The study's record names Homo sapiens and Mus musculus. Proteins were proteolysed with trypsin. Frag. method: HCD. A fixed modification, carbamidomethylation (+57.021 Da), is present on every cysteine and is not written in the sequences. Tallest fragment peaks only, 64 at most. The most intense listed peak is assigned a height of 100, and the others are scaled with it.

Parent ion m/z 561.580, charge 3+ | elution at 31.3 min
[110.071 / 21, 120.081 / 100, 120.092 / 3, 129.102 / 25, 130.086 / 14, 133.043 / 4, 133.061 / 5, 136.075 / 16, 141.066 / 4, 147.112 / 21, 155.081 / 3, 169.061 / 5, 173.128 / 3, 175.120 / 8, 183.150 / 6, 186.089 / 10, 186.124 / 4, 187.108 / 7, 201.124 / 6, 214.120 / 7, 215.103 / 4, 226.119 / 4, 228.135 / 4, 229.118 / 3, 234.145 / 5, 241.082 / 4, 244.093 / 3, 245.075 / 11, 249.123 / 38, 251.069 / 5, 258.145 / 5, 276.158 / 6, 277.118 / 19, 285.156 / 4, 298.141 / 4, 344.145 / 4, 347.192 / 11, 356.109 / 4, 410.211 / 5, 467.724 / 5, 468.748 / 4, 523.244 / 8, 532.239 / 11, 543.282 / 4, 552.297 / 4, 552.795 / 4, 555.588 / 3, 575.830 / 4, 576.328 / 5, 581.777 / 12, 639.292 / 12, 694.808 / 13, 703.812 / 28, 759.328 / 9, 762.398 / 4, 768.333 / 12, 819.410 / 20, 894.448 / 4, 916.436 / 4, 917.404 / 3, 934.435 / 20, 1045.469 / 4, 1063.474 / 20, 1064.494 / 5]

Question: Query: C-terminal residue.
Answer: That is lysine (K).

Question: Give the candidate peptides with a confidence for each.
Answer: FEEDVEDGGERWSK (prob. 0.99)

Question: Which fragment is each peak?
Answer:
147.112,y1
234.145,y2
576.328,y4
762.398,y6
819.410,y7
410.211,y7++
934.435,y8
467.724,y8++
1063.474,y9
532.239,y9++
581.777,y10++
639.292,y11++
703.812,y12++
768.333,y13++
277.118,b2
129.102,y1-H2O
130.086,y1-NH3
916.436,y8-H2O
917.404,y8-NH3
1045.469,y9-H2O
523.244,y9-H2O++
694.808,y12-H2O++
759.328,y13-H2O++
249.123,a2
187.108,int DV-CO
201.124,int VE-CO
215.103,int DV
229.118,int VE
244.093,int GGE
245.075,int ED
344.145,int EDV
120.081,imm F

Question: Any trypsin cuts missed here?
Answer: Cleavage was missed after R11, for a total of 1.

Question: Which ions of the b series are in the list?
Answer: b2.